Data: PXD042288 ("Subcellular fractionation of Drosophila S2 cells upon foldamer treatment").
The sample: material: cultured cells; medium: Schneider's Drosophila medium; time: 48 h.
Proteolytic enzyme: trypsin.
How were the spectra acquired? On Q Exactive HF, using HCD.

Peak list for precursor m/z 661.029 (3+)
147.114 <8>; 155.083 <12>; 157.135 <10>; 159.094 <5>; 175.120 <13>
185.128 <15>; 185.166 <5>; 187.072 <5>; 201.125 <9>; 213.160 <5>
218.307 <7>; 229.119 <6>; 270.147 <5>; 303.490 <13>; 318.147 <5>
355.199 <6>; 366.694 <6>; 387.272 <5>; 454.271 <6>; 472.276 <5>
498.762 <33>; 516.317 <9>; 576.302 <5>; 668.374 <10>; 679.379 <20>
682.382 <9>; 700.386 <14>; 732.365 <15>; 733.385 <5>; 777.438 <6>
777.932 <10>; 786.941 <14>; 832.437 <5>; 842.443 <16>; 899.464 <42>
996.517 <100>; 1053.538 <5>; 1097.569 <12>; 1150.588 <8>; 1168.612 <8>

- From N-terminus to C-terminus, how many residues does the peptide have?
  18 residues.

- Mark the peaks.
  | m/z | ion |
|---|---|
| 175.12 | y1 +R |
| 387.27 | y3 +IV |
| 516.32 | y4 +E |
| 679.38 | y5 +Y |
| 842.44 | y6 +Y |
| 899.46 | y7 +G |
| 996.52 | y8 +P |
| 498.76 | y8++ |
| 1097.57 | y9 +T |
| 1168.61 | y10 +A |
| 185.13 | b2 +LA |
| 472.28 | b5 +STV |
| 700.39 | b7 +ID |
| 1150.59 | y10-H2O |
| 355.20 | b4-H2O |
| 454.27 | b5-H2O |
| 682.38 | b7-H2O |
| 157.14 | a2 |
| 155.08 | internal-PG |
| 185.17 | internal-VI-CO |
| 201.13 | internal-TV |
| 213.16 | internal-VI |
| 229.12 | internal-ID |
| 270.15 | internal-ATP |
| 318.15 | internal-PGY |

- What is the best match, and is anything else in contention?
  1) LASTVIDLATPGYYEIVR, probability 99%

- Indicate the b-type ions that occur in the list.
  b2, b5 and b7.

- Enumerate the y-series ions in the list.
  y1, y3, y4, y5, y6, y7, y8, y9 and y10.